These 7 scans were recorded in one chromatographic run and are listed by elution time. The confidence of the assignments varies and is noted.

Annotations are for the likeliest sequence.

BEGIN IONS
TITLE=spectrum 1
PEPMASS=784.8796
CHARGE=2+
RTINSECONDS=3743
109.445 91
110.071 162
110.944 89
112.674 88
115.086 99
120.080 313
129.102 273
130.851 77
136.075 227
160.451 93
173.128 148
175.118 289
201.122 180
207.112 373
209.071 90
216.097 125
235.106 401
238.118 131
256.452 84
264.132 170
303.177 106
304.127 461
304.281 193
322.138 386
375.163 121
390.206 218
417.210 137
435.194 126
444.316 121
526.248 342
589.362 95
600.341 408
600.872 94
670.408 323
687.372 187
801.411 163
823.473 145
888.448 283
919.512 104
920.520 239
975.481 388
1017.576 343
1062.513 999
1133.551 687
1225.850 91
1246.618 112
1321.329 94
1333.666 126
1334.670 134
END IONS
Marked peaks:
m/z 175.118: y1
m/z 303.177: y2
m/z 390.206: y3
m/z 600.341: y5
m/z 687.372: y6
m/z 801.411: y7
m/z 888.448: y8
m/z 975.481: y9
m/z 1062.513: y10
m/z 1133.551: y11
m/z 1246.618: y12
m/z 1333.666: y13
m/z 235.106: b2
m/z 322.138: b3
m/z 304.127: b3-H2O
m/z 417.210: b4-H2O
m/z 207.112: a2
m/z 173.128: internal SL-CO
m/z 201.122: internal SL
m/z 216.097: internal SQ
m/z 120.080: F immonium
m/z 1334.670: y13 13C
Putative peptide: SFSLASSSNSPISQR via the M+1 peak (very likely, 90%)
Modifications: none
Molecular formula: C65H106N20O25
Bond coverage: 12 of 14

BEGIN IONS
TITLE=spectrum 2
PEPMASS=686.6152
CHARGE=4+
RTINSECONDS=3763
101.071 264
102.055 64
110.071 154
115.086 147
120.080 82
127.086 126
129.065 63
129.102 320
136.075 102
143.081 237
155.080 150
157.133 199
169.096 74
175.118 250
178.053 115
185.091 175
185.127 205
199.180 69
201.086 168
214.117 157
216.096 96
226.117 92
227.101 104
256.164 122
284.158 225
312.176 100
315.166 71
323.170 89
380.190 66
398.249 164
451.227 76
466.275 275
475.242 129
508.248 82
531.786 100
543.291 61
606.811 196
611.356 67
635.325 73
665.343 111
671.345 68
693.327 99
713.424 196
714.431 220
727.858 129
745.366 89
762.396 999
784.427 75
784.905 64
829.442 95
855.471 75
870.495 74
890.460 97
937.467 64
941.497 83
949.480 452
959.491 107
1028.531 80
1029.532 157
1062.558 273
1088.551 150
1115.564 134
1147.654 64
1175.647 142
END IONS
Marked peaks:
m/z 175.118: y1
m/z 312.176: y2
m/z 665.343: y5
m/z 762.396: y6
m/z 890.460: y7
m/z 1115.564: y9
m/z 606.811: y10 2+
m/z 635.325: y11 2+
m/z 727.858: y13 2+
m/z 129.065: b2
m/z 398.249: b4
m/z 949.480: b10
m/z 475.242: b10 2+
m/z 1062.558: b11
m/z 531.786: b11 2+
m/z 1175.647: b12
m/z 745.366: y6-NH3
m/z 101.071: a2
m/z 1147.654: a12
m/z 127.086: internal PG-CO
m/z 155.080: internal PG
m/z 157.133: internal AL-CO
m/z 185.127: internal AL
m/z 226.117: internal PQ
m/z 227.101: internal PE
m/z 323.170: internal PPQ
m/z 380.190: internal QGPP
m/z 451.227: internal PPQQ
m/z 102.055: E immonium
m/z 110.071: H immonium
Putative peptide: GALRPGNGPEILLGQGPPQQPPQQHR via the M+1 peak (very likely, 90%)
Modifications: none
Molecular formula: C119H192N40O35
Bond coverage: 14 of 25

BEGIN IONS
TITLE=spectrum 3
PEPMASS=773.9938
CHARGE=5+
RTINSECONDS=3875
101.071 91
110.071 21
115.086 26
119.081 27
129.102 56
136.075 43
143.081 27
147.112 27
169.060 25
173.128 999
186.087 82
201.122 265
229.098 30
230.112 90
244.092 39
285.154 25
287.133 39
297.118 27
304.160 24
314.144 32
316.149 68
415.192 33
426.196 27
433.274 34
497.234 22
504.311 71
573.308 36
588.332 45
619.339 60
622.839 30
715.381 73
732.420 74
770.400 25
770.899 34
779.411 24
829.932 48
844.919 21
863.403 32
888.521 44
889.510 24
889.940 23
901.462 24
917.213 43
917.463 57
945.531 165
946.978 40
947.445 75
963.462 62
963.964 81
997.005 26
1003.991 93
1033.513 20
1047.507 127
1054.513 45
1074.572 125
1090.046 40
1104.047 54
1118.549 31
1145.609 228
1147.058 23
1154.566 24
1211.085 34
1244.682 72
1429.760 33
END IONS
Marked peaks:
m/z 147.112: y1
m/z 433.274: y4
m/z 504.311: y5
m/z 619.339: y6
m/z 732.420: y7
m/z 945.531: y10
m/z 1074.572: y11
m/z 1145.609: y12
m/z 573.308: y12 2+
m/z 1244.682: y13
m/z 622.839: y13 2+
m/z 1429.760: y15
m/z 715.381: y15 2+
m/z 779.411: y16 2+
m/z 829.932: y17 2+
m/z 201.122: b2
m/z 316.149: b3
m/z 963.462: b20 2+
m/z 1047.507: b22 2+
m/z 1104.047: b23 2+
m/z 1154.566: b24 2+
m/z 129.102: y1-H2O
m/z 770.899: y16-NH3 2+
m/z 426.196: b5-H2O
m/z 497.234: b6-H2O
m/z 173.128: a2
m/z 115.086: internal AA-CO
m/z 143.081: internal AA
m/z 186.087: internal QG
m/z 230.112: internal TQ
m/z 244.092: internal DGA
m/z 285.154: internal GQV
m/z 287.133: internal TQG
m/z 314.144: internal QGQ
m/z 415.192: internal TQGQ
m/z 101.071: Q immonium
m/z 963.964: b20 2+ 13C
Putative peptide: SLDGAAAVDSADRSPRPTSAPAITQGQVAEGGVLDASAKK via the M+1 peak (very likely, 90%)
Modifications: none
Molecular formula: C161H270N50O60
Bond coverage: 16 of 39

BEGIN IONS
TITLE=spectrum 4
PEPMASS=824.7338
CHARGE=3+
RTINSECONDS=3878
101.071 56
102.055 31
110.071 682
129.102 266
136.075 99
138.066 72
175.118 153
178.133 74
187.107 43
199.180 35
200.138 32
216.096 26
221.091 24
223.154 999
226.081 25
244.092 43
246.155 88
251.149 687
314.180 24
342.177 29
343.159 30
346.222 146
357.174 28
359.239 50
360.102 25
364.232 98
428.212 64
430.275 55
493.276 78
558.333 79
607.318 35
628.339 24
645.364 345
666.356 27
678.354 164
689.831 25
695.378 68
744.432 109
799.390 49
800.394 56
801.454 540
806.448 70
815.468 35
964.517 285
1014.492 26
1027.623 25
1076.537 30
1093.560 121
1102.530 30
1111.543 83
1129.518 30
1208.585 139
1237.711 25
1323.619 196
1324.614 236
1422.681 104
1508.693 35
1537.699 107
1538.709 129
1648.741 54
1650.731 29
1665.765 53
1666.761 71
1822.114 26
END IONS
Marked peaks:
m/z 175.118: y1
m/z 246.155: y2
m/z 359.239: y3
m/z 430.275: y4
m/z 558.333: y5
m/z 645.364: y6
m/z 744.432: y7
m/z 801.454: y8
m/z 964.517: y9
m/z 1093.560: y10
m/z 1208.585: y11
m/z 1323.619: y12
m/z 1422.681: y13
m/z 1537.699: y14
m/z 1665.765: y15
m/z 251.149: b2
m/z 364.232: b3
m/z 493.276: b4
m/z 607.318: b5
m/z 678.354: b6
m/z 806.448: b7
m/z 689.831: b12 2+
m/z 628.339: y6-NH3
m/z 314.180: y6-H2O 2+
m/z 1076.537: y10-NH3
m/z 1648.741: y15-NH3
m/z 1102.530: y20-NH3 2+
m/z 346.222: b3-H2O
m/z 223.154: a2
m/z 187.107: internal VS
m/z 200.138: internal AK
m/z 216.096: internal SQ
m/z 221.091: internal YG
m/z 226.081: internal EN-H2O
m/z 244.092: internal EN
m/z 343.159: internal QDV
m/z 357.174: internal IEN
m/z 360.102: internal DDE
m/z 428.212: internal IENA
m/z 101.071: Q immonium
m/z 102.055: E immonium
m/z 110.071: H immonium
m/z 136.075: Y immonium
m/z 1324.614: y12 13C
m/z 1538.709: y14 13C
m/z 1666.761: y15 13C
Putative peptide: HIIENAKQDVDDEYGVSQALAR via the M+1 peak (likely, 75%); HIIENAKQ[Deamidated]DVDDEYGVSQALAR (long shot, 15%)

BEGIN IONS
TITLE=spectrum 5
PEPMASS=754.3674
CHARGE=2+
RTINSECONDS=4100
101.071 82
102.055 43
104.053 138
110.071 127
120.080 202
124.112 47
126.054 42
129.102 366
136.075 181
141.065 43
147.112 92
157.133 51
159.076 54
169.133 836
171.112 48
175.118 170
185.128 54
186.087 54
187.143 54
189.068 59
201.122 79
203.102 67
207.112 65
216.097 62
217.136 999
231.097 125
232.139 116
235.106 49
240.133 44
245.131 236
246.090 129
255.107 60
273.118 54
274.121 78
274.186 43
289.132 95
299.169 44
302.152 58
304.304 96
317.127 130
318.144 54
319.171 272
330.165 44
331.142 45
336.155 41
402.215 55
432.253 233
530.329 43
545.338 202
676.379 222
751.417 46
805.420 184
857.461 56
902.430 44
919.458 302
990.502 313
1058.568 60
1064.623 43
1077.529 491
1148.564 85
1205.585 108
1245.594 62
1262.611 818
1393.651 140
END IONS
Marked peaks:
m/z 175.118: y1
m/z 232.139: y2
m/z 319.171: y3
m/z 432.253: y4
m/z 545.338: y5
m/z 676.379: y6
m/z 805.420: y7
m/z 919.458: y8
m/z 990.502: y9
m/z 1077.529: y10
m/z 1148.564: y11
m/z 1205.585: y12
m/z 1262.611: y13
m/z 1393.651: y14
m/z 245.131: b2
m/z 302.152: b3
m/z 902.430: y8-NH3
m/z 1245.594: y13-NH3
m/z 217.136: a2
m/z 141.065: internal AS-H2O
m/z 159.076: internal AS
m/z 186.087: internal AN
m/z 189.068: internal MG
m/z 201.122: internal LS
m/z 216.097: internal GAS
m/z 246.090: internal MGG
m/z 255.107: internal SAN-H2O
m/z 273.118: internal SAN
m/z 317.127: internal MGGA
m/z 102.055: E immonium
m/z 104.053: M immonium
Putative peptide: IMGGASANEMLLSGR via the M+1 peak (very likely, 90%)
Modifications: none
Molecular formula: C61H107N19O21S2
Bond coverage: 14 of 14

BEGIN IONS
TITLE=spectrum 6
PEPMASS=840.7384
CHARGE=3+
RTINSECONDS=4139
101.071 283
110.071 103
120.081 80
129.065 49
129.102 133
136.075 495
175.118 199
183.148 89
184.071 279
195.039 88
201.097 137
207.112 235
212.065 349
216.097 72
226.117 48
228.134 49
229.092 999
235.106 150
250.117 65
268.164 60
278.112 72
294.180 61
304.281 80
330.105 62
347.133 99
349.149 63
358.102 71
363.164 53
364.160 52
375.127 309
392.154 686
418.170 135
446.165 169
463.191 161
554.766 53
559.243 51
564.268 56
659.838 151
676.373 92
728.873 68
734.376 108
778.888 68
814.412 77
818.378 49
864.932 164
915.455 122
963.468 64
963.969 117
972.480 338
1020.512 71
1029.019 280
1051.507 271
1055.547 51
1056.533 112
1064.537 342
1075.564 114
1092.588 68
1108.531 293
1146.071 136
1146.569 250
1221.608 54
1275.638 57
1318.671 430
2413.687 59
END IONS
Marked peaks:
m/z 175.118: y1
m/z 676.373: y5
m/z 1092.588: y8
m/z 778.888: y12 2+
m/z 814.412: y13 2+
m/z 864.932: y14 2+
m/z 915.455: y15 2+
m/z 972.480: y16 2+
m/z 1029.019: y17 2+
m/z 1146.071: y19 2+
m/z 229.092: b2
m/z 392.154: b3
m/z 463.191: b4
m/z 1075.564: y8-NH3
m/z 1275.638: y10-NH3
m/z 963.969: y16-NH3 2+
m/z 1020.512: y17-NH3 2+
m/z 212.065: b2-NH3
m/z 375.127: b3-NH3
m/z 446.165: b4-NH3
m/z 559.243: b5-NH3
m/z 201.097: a2
m/z 364.160: a3
m/z 207.112: internal YA-CO
m/z 216.097: internal NT
m/z 228.134: internal LN
m/z 235.106: internal YA
m/z 250.117: internal NY-CO
m/z 278.112: internal NY
m/z 349.149: internal NYA
m/z 101.071: Q immonium
m/z 136.075: Y immonium
m/z 1146.569: y19 2+ 13C
Putative peptide: NNYALNTTATYAEPYRPIQYR via the M+1 peak (very likely, 90%)
Modifications: none
Molecular formula: C113H167N31O35
Bond coverage: 11 of 20

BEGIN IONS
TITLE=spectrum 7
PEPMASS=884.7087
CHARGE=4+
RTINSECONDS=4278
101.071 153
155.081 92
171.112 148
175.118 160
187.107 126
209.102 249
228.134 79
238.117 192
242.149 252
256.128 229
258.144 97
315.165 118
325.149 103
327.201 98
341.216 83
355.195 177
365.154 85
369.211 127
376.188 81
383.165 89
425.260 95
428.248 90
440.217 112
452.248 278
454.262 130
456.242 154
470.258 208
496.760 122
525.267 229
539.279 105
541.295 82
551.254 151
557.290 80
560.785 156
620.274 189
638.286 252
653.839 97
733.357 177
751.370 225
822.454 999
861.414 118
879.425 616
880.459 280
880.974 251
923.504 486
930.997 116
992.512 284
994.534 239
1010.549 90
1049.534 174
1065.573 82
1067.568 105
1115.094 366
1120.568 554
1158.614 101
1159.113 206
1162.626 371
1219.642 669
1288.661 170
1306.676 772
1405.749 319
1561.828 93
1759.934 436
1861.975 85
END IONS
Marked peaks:
m/z 175.118: y1
m/z 425.260: y3
m/z 822.454: y7
m/z 923.504: y8
m/z 994.534: y9
m/z 1065.573: y10
m/z 1162.626: y11
m/z 1405.749: y14
m/z 1759.934: y18
m/z 930.997: y19 2+
m/z 209.102: b2
m/z 383.165: b4
m/z 551.254: b6
m/z 638.286: b7
m/z 751.370: b8
m/z 376.188: b8 2+
m/z 879.425: b9
m/z 440.217: b9 2+
m/z 992.512: b10
m/z 496.760: b10 2+
m/z 1049.534: b11
m/z 525.267: b11 2+
m/z 1120.568: b12
m/z 560.785: b12 2+
m/z 1219.642: b13
m/z 1306.676: b14
m/z 653.839: b14 2+
m/z 1115.094: b24 2+
m/z 1158.614: b25 2+
m/z 365.154: b4-H2O
m/z 620.274: b7-H2O
m/z 733.357: b8-H2O
m/z 861.414: b9-H2O
m/z 1288.661: b14-H2O
m/z 155.081: internal PG
m/z 171.112: internal LG
m/z 187.107: internal VS
m/z 228.134: internal GAV
m/z 238.117: internal SPA-H2O
m/z 242.149: internal LQ
m/z 256.128: internal SPA
m/z 258.144: internal AVS
m/z 315.165: internal GAVS
m/z 341.216: internal LGAV
m/z 355.195: internal AVSP
m/z 369.211: internal PASL
m/z 454.262: internal PTGVV
m/z 470.258: internal PGTLT
m/z 539.279: internal PAATPT
m/z 541.295: internal PTGVVS
m/z 101.071: Q immonium
m/z 1159.113: b25 2+ 13C
Putative peptide: AHSSPASLQLGAVSPGTLTPTGVVSGPAATPTAQHLR via the M+1 peak (very likely, 90%)
Modifications: none
Molecular formula: C153H252N46O50
Bond coverage: 23 of 36

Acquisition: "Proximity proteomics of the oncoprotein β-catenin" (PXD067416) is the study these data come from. Taxonomy: Homo sapiens. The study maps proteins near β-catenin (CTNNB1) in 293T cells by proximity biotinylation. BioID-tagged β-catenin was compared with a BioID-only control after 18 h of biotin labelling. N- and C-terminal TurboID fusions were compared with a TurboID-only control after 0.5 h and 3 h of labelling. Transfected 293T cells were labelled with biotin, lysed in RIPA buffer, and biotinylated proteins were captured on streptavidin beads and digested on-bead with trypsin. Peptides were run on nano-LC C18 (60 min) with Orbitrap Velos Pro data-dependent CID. For digestion, trypsin was used. Peptides were fragmented with HCD and the spectra were recorded on LTQ Orbitrap Velos.